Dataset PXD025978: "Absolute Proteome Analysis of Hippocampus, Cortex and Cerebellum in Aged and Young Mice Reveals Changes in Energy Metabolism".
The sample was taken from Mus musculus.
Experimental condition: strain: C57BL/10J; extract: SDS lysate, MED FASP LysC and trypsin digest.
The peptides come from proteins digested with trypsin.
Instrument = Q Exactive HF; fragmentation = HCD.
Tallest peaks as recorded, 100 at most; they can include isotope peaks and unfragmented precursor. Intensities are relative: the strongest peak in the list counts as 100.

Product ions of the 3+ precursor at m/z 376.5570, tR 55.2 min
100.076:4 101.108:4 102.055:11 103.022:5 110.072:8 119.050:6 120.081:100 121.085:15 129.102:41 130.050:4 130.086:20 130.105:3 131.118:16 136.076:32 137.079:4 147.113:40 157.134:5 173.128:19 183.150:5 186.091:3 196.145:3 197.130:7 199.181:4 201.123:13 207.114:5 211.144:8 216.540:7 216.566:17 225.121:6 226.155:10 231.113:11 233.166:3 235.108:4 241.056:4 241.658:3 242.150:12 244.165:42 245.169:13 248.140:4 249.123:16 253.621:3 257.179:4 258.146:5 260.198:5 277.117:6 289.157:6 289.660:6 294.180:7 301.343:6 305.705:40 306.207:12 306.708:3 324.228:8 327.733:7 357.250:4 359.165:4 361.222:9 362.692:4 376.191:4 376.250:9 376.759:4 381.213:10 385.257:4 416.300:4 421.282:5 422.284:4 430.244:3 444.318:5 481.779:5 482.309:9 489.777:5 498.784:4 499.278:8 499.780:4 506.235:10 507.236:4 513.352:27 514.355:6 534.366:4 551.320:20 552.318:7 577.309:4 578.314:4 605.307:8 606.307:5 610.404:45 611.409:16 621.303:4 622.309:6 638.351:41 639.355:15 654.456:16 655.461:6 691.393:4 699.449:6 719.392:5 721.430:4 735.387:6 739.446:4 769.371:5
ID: LQFEPPLRK
Chance of being right: 99%
PTMs: none | Elemental formula: C53H86N14O13 | Share of listed intensity explained: 42% | Cleavages seen: 6 of 8 | Taxon: Mus musculus | Precursor neutral mass: 1126.649 Da | Order not fixed by the main ion series: L1-Q2, L7-R8
Matched peaks: 147.113 -> y(1), 416.300 -> y(3), 513.352 -> y(4), 257.179 -> y(4)²⁺, 610.404 -> y(5), 305.705 -> y(5)²⁺, 739.446 -> y(6), 242.150 -> b(2), 129.102 -> y(1)-H2O, 130.086 -> y(1)-NH3, 721.430 -> y(6)-H2O, 498.784 -> y(8)-H2O²⁺, 499.278 -> y(8)-NH3²⁺, 225.121 -> b(2)-NH3, 361.222 -> a(3), 101.108 -> imm(K), 102.055 -> imm(E), 120.081 -> imm(F), 121.085 -> imm(F) M+1, 130.105 -> y(1)-H2O M+1, 306.207 -> y(5)²⁺ M+1, 306.708 -> y(5)²⁺ M+2, 499.780 -> y(8)-NH3²⁺ M+1, 514.355 -> y(4) M+1, 611.409 -> y(5) M+1